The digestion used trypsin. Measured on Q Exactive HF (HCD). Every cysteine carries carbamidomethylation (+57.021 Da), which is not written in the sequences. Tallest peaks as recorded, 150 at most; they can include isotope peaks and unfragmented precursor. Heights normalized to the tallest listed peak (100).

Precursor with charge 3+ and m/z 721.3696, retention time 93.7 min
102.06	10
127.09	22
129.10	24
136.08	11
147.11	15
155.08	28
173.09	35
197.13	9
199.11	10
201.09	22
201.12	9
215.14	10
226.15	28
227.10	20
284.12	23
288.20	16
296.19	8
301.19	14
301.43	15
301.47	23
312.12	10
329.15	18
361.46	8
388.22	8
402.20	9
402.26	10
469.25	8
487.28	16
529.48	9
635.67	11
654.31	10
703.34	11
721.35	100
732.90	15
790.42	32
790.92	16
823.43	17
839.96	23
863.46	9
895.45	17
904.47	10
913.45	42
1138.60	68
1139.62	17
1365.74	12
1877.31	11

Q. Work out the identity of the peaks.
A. 102.06 immonium E; 127.09 internal GP-28; 129.10 y1-18; 147.11 y1; 155.08 internal GP; 173.09 a2; 199.11 internal PE-28; 201.09 b2; 226.15 y2-18; 227.10 internal PE; 284.12 internal EGP; 301.19 y3; 329.15 internal DVN; 388.22 y4; 487.28 y5; 635.67 y18^3; 654.31 internal PEVDVN; 732.90 y14^2; 790.42 y15^2; 790.92 y15^2 M+1; 839.96 y16^2; 895.45 y9-18; 904.47 y17^2; 913.45 y9; 1138.60 y11; 1365.74 y13

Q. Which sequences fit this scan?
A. AEGPEVDVNLPKPDVDVSGPK
Assignment confidence: secure, 99%